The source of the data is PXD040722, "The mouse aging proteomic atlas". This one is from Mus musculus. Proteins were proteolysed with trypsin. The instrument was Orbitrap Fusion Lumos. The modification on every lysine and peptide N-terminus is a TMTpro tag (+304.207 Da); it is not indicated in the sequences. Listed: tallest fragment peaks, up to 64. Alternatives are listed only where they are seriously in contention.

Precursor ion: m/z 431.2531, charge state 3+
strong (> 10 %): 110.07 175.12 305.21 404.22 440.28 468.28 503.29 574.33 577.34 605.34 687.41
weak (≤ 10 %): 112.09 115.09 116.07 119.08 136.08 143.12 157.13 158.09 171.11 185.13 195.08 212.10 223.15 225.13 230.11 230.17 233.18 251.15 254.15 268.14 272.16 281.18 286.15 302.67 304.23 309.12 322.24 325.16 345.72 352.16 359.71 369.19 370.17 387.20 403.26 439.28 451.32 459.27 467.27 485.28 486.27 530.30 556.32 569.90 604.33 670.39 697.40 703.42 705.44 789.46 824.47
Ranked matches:
* YHLAVTQR, very high, 99%
Modified residues: only the fixed ones; Molecular formula: C52[13C]7H95N15[15N]2O15; Precursor mass error: +0.4 ppm; Bond coverage: 6 of 7; From protein: Amine oxidase [copper-containing] 3 (Aoc3, O70423); Position in protein: 630-637; Species: Mus musculus; Observed mass: 1290.737 Da; Order taken from the database: T6-Q7
Peak identities: 175.12 [y1], 404.22 [y3], 503.29 [y4], 574.33 [y5], 687.41 [y6], 824.47 [y7], 468.28 [b1], 605.34 [b2], 359.71 [b3++], 789.46 [b4], 158.09 [y1-NH3], 286.15 [y2-NH3], 387.20 [y3-NH3], 485.28 [y4-H2O], 486.27 [y4-NH3], 556.32 [y5-H2O], 670.39 [y6-NH3], 440.28 [a1], 577.34 [a2], 143.12 [internal AV-CO], 157.13 [internal LA-CO], 171.11 [internal AV], 185.13 [internal LA], 212.10 [internal TQ-H2O], 223.15 [internal HL-CO], 230.11 [internal TQ], 251.15 [internal HL], 254.15 [internal AVT-H2O], 272.16 [internal AVT], 110.07 [H immonium], 112.09 [R-NH3 immonium], 136.08 [Y immonium], 305.21 [tag ion]